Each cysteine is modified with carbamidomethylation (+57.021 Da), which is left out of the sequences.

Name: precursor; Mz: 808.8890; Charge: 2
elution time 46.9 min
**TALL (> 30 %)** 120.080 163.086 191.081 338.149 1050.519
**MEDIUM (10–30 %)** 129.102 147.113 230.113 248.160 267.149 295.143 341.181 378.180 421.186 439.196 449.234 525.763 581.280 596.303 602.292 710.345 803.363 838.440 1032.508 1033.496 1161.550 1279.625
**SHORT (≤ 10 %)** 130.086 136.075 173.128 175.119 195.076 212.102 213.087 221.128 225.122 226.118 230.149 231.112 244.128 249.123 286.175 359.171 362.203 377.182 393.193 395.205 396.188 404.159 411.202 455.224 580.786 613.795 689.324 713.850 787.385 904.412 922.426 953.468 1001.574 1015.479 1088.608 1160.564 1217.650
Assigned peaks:
- y(1) +K, 147.11
- y(2) +T, 248.16
- y(3) +N, 362.20
- y(4) +S, 449.23
- y(5) +F, 596.30
- y(6) +N, 710.35
- y(7) +K, 838.44
- y(8) +D, 953.47
- y(9) +P, 1050.52
- y(9)++, 525.76
- y(11) +TQ, 1279.63
- y(12)++ +F, 713.85
- b(1) +[Carbamyl]-F, 191.08
- b(2) +F, 338.15
- b(3) +T, 439.20
- y(1)-H2O, 129.10
- y(1)-NH3, 130.09
- y(2)-H2O, 230.15
- y(9)-H2O, 1032.51
- y(9)-NH3, 1033.50
- y(10)-H2O, 1160.56
- y(10)-NH3, 1161.55
- y(10)-H2O++, 580.79
- y(10)-NH3++, 581.28
- b(3)-H2O, 421.19
- a(1), 163.09
- a(3), 411.20
- TQ-H2O internal, 212.10
- PD internal, 213.09
- FT-CO internal, 221.13
- QP internal, 226.12
- TQ internal, 230.11
- FT-H2O internal, 231.11
- DK internal, 244.13
- FT internal, 249.12
- PDK internal, 341.18
- FTQ-H2O internal, 359.17
- FTQ internal, 377.18
- PDKN internal, 455.22
- PDKNF internal, 602.29
- PDKNFS internal, 689.32
- imm(F), 120.08
ID: [Carbamyl]-FFTQPDKNFSNTK (very high, 99%)
Mods: carbamylation on the N-terminus | Theoretical neutral mass: 1615.7631 Da | Intensity explained: 80% | Cleavages seen: 12 of 12 | Precursor neutral mass: 1615.763 Da | Order not fixed by the main ion series: none

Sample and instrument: The sample was obtained from Homo sapiens. Sample details: clinical group: histologically normal; time: fetal; material: testis; extract: basic reversed-phase peptide fractionation; method: basic reversed-phase fractionation, LTQ Orbitrap Elite; fraction: 12. The proteins were cleaved with trypsin. Peptide fragmentation: HCD.